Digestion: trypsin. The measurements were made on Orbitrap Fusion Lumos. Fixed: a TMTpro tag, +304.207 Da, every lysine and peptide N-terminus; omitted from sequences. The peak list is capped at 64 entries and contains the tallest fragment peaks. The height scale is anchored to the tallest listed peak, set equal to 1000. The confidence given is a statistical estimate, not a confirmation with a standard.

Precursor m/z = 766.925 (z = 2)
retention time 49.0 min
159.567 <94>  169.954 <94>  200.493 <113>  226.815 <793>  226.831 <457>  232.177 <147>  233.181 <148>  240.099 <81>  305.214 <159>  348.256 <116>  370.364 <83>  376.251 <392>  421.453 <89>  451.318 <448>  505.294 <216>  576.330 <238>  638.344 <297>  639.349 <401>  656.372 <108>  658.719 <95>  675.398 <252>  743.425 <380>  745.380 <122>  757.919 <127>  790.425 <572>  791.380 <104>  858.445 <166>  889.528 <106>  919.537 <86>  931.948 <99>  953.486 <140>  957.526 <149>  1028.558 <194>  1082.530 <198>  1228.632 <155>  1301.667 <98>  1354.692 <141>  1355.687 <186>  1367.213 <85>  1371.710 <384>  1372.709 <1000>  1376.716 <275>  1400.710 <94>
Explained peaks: 790.43 [b5] | 451.32 [y1] | 376.25 [b1] | 743.43 [y3] | 675.40 [b4] | 576.33 [b3] | 505.29 [b2] | 1082.53 [b7] | 1028.56 [y6] | 858.45 [y4] | 305.21 [tag ion] | 957.53 [y5] | 953.49 [b6] | 757.92 [precursor-H2O(2+)] | 348.26 [a1]
Call: AEAVDYQ(deam)K, very strong, 99%
Chemical formula: C56[13C]14H111N11[15N]4O22
Calculated monoisotopic mass: 1531.8379 Da
Bond coverage: 7 of 7
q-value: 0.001
Order taken from the database: none